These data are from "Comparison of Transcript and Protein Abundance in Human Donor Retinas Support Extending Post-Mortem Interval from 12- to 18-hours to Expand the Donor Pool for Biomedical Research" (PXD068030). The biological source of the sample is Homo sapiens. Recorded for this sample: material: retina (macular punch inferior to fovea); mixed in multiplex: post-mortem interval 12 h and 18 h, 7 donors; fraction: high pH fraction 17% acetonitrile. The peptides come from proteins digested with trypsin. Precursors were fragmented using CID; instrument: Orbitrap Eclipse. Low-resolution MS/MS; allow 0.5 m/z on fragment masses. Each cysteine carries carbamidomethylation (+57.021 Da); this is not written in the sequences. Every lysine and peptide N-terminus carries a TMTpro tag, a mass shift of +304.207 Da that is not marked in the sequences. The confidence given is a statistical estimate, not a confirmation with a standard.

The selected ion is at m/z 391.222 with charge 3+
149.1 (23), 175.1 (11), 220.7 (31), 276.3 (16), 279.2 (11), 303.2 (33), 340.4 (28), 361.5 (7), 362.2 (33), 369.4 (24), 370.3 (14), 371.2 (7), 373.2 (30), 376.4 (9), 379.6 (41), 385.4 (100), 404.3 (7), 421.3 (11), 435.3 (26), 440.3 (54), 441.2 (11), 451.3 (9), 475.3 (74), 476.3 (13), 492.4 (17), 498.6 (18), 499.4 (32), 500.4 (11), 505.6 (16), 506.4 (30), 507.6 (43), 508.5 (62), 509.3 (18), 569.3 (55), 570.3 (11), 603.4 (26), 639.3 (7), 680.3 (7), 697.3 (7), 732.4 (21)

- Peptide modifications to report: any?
  No, none.

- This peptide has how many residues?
  Residues: 7.

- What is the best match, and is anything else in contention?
  #1 GLQEHQR: 99%

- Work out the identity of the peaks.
  385.4 -> prec-H2O 3+, 475.3 -> b2, 569.3 -> y4, 440.3 -> y3, 303.2 -> y2, 362.2 -> b1, 499.4 -> b6 2+, 220.7 -> y3 2+, 340.4 -> y5-H2O 2+, 435.3 -> b5 2+, 603.4 -> b3, 732.4 -> b4, 276.3 -> y4-H2O 2+, 476.3 -> b2 isotope, 570.3 -> y4 isotope, 441.2 -> y3 isotope, 175.1 -> y1, 680.3 -> y5-NH3, 697.3 -> y5

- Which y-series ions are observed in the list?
  y1, y2, y3, y4 and y5.

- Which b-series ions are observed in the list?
  b1, b2, b3, b4, b5 and b6.

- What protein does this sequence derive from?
  Mitochondrial inner membrane protein Mpv17 (MPV17, P39210), residues 42 to 48.

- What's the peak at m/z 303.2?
  The ion y2 gives the peak at m/z 303.2; it corresponds to the last 2 residues (QR), charge 1+.